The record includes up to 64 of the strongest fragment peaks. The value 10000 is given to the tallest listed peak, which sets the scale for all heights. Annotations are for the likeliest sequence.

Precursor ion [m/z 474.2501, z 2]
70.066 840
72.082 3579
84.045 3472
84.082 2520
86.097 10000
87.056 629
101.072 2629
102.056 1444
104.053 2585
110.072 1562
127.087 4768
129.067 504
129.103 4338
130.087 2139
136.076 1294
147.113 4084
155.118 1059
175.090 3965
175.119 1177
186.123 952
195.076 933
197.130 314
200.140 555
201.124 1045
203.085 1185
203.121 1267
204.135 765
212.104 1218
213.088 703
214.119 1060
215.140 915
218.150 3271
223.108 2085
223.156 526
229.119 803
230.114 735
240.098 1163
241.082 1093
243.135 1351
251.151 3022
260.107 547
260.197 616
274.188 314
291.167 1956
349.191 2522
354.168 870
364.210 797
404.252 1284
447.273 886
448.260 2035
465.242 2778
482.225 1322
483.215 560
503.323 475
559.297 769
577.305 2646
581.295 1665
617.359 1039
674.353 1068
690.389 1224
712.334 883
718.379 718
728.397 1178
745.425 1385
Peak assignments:
147.113  y1 +K
218.150  y2 +A
349.191  y3 +M
448.260  y4 +V
577.305  y5 +E
690.389  y6 +I
129.103  y1-H2O
130.087  y1-NH3
200.140  y2-H2O
201.124  y2-NH3
559.297  y5-H2O
240.098  b2-H2O
241.082  b2-NH3
354.168  b3-NH3
482.225  b4-H2O
483.215  b4-NH3
581.295  b5-H2O
712.334  b6-H2O
101.072  a1
230.114  a2
465.242  precursor-H2O++
175.090  int MA-CO
203.085  int MA
215.140  int EI-CO
229.119  int EV
243.135  int EI
72.082  imm V
84.045  imm E-H2O
84.082  imm K-NH3
86.097  imm L/I
102.056  imm E
104.053  imm M
Best hit: QEIEVMAK
How sure: confident, 99%
Calculated mass: 946.4794 Da
Error: +6.6 ppm
Intensity explained: 66%
Protein match: CAAX prenyl protease 1 homolog (Zmpste24, Q80W54)
Protein positions: 236-243
Species: Mus musculus
Precursor neutral mass: 946.486 Da
Order not fixed by the main ion series: Q1-E2

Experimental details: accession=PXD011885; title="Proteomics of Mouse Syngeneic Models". The biological source of the sample is Mus musculus. Experimental condition: strain: A20; tumor type: B cell lymphoma; extract: membrane-enriched fraction. Proteolysis was carried out with trypsin. Tandem mass spectra were obtained on Q Exactive by means of HCD fragmentation.